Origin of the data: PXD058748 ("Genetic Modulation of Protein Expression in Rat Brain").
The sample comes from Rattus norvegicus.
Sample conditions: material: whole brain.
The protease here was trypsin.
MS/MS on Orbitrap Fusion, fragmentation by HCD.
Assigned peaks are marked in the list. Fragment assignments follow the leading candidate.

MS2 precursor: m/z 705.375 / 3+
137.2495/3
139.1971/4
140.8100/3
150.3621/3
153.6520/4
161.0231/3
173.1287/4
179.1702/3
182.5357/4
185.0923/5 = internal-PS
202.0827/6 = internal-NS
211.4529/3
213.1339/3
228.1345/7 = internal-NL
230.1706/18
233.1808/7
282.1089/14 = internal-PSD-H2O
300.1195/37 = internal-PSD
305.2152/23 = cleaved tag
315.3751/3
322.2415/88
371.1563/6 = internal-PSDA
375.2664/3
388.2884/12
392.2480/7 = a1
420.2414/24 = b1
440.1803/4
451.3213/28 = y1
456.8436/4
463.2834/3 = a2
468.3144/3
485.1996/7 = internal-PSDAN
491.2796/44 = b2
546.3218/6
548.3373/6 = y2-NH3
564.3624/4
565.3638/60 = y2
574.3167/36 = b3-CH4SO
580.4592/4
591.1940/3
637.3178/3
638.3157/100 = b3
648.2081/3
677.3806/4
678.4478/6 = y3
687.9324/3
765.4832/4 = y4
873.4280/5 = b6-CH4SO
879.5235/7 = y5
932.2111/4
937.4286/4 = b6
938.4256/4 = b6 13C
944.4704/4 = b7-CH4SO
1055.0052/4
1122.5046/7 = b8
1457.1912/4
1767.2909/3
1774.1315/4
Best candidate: [TMTpro]-DAM[Oxidation]PSDANLNSINK[TMTpro]
P(correct): 0.99
Molecular formula: C76[13C]14H150N20[15N]4O31S; Theoretical neutral mass: 2113.0971 Da; Bond coverage: 10 of 13; Protein match: Protein phosphatase 3 catalytic subunit alpha (Ppp3ca, P63329); Protein's organism: Rattus norvegicus; Measured neutral mass: 2113.103 Da; Order taken from the database: P4-D6, A7-N8